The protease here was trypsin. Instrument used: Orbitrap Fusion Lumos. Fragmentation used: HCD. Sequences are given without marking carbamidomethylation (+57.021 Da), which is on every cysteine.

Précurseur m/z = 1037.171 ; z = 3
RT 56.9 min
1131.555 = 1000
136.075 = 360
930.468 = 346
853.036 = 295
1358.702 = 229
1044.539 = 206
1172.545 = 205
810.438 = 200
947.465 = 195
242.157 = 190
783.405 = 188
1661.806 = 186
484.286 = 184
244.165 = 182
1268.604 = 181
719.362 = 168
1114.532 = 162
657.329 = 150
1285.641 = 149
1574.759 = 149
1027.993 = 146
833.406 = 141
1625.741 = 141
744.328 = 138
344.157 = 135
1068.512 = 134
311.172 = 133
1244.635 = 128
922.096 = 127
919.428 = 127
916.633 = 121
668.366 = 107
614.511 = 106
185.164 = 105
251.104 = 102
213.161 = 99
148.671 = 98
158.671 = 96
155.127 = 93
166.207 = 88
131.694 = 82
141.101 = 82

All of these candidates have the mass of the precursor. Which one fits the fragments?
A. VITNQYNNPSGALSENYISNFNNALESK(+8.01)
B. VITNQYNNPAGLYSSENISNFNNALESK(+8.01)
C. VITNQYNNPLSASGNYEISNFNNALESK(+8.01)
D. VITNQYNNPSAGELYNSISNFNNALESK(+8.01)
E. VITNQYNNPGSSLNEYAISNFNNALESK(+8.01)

VITNQYNNPAGLYSSENISNFNNALESK(+8.01), listed as B. Count the b and y ions that match: 12 for A, 16 for B, 12 for C, 12 for D and 12 for E.

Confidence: firm, 99%
What each peak is: 1131.56 [y10]; 136.08 [imm(Y)]; 930.47 [y8]; 1358.70 [y12]; 1044.54 [y9]; 947.47 [b8]; 242.16 [y2]; 783.41 [y7]; 1661.81 [y15]; 484.29 [y4]; 1268.60 [b12-17]; 719.36 [b6]; 1114.53 [y10-17]; 1285.64 [b12]; 1574.76 [y14]; 833.41 [b7]; 344.16 [int(TNQ)]; 1244.64 [y11]; 185.16 [a2]; 251.10 [int(YS)]; 213.16 [b2]; 155.13 [y1]